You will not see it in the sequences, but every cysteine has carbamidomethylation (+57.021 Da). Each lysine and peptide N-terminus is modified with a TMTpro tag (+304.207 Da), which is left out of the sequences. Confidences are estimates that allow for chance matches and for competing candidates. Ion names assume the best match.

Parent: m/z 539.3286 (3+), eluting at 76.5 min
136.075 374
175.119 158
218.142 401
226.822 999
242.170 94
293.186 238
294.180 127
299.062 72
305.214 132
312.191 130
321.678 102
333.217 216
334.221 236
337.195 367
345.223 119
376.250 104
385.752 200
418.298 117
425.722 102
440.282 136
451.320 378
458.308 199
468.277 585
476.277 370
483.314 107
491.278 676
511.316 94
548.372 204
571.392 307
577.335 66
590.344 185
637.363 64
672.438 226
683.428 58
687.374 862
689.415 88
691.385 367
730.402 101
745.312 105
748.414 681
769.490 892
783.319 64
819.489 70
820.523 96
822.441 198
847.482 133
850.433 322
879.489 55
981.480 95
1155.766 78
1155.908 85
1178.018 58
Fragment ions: 175.119 (y1), 294.180 (internal PTL-H2O), 305.214 (cleaved tag), 312.191 (internal PTL), 345.223 (y3), 376.250 (b1), 458.308 (y4), 491.278 (b2), 571.392 (y5), 590.344 (b3), 672.438 (y6), 730.402 (b5-H2O), 748.414 (b5), 769.490 (y7), 819.489 (a6), 847.482 (b6)
Top candidate: ADVTGVPTLLVAR
Estimated confidence: 99%
Other contenders: none
Molecular formula: C66[13C]7H127N17[15N]2O21
Theoretical neutral mass: 1614.9629 Da
Matched intensity: 34%
Neutral mass: 1614.964 Da
Specificity: one end was not made by the enzyme
Order taken from the database: T4-G5, V11-A12

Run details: enzyme=trypsin. For these measurements the instrument was Orbitrap Fusion Lumos.